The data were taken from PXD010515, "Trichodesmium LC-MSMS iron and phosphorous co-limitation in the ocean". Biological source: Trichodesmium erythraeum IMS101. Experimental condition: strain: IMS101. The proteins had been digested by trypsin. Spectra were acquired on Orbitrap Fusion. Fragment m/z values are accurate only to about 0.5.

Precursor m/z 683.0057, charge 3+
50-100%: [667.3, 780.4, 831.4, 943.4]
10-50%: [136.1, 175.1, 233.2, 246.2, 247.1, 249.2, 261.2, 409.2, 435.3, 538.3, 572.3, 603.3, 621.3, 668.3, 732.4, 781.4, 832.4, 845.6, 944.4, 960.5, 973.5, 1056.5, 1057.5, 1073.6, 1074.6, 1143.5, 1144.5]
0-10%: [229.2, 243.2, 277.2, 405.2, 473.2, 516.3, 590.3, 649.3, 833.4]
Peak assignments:
y1: 175.1
y2: 246.2
y3: 409.2
y4: 538.3
y5: 667.3
y6: 780.4
y7: 943.4
y8: 1056.5
y9: 1143.5
b2: 261.2
b5: 590.3
y2-NH3: 229.2
y5-H2O: 649.3
b2-H2O: 243.2
b4-H2O: 473.2
a2: 233.2
y9 2+ or b5-H2O: 572.3
immonium Y: 136.1
y5 iso1: 668.3
y6 iso1: 781.4
y7 iso1: 944.4
y8 iso1: 1057.5
y9 iso1: 1144.5
Call: FLETVENASIYLEEYAR
Match probability: 99%
Mods: none
Monoisotopic mass: 2045.9946 Da
Precursor mass error: +0.3 ppm
Intensity explained: 71%
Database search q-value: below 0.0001
Protein match: Ferritin and Dps (Tery_2787, Q110V6)
Location: 110-126
Species: Trichodesmium erythraeum
Precursor neutral mass: 2045.995 Da